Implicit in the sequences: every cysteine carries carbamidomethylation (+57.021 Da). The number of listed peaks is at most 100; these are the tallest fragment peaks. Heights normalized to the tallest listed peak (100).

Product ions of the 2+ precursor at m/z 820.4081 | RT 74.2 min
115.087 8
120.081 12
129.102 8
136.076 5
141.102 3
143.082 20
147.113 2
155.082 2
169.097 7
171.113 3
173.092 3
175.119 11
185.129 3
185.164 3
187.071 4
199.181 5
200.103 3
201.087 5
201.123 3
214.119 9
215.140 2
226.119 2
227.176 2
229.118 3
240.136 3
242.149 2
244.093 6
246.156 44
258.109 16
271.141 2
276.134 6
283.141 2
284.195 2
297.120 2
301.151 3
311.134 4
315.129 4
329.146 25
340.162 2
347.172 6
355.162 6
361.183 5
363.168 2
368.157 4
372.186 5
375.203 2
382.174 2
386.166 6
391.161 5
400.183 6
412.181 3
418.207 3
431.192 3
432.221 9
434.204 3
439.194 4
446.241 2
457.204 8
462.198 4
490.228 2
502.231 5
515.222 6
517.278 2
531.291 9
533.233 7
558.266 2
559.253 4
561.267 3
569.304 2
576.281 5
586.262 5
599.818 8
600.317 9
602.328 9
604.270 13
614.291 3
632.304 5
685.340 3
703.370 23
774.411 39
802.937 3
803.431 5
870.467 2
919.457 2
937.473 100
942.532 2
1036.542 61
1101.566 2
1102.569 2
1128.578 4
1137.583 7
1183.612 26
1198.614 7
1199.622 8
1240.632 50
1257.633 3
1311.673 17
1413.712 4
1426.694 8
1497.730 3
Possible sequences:
- AAADAGFVYATAVADAR (0.99)
Mods: none; Theoretical neutral mass: 1638.8002 Da; Backbone bonds with an ion: 15 of 16; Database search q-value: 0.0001; Precursor neutral mass: 1638.802 Da; Order not shown by the fragments: none
Peak labels:
937.473: y9+
1036.542: y10+
1240.632: y12+
246.156: y2+
774.411: y8+
1183.612: y11+
329.146: b4+
703.370: y7+
143.082: b2+
1311.673: y13+
258.109: int. AAD
604.270: b7+
120.081: imm(F)
175.119: y1+
214.119: b3+
602.328: y6+
531.291: y5+
432.221: y4+
1426.694: y14+
457.204: b6+
115.087: a2+
276.134: int. AGF
400.183: b5+
244.093: int. DAG
586.262: b7-H2O+
576.281: a7+
391.161: int. DAGF
136.076: imm(Y)
372.186: a5+
361.183: y3+
187.071: int. AD
439.194: b6-H2O+
315.129: int. ADAG
311.134: b4-H2O+
173.092: int. AT
171.113: int. AV
1497.730: y15+
301.151: a4+
155.082: int. AT-H2O
919.457: y9-H2O+
382.174: b5-H2O+
375.203: int. AGFV
242.149: int. AVA

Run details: Organism: Methylocystis hydrogenophila. Experimental condition: strain: SC2; material: cells. The digestion used trypsin. Which instrument? Q Exactive.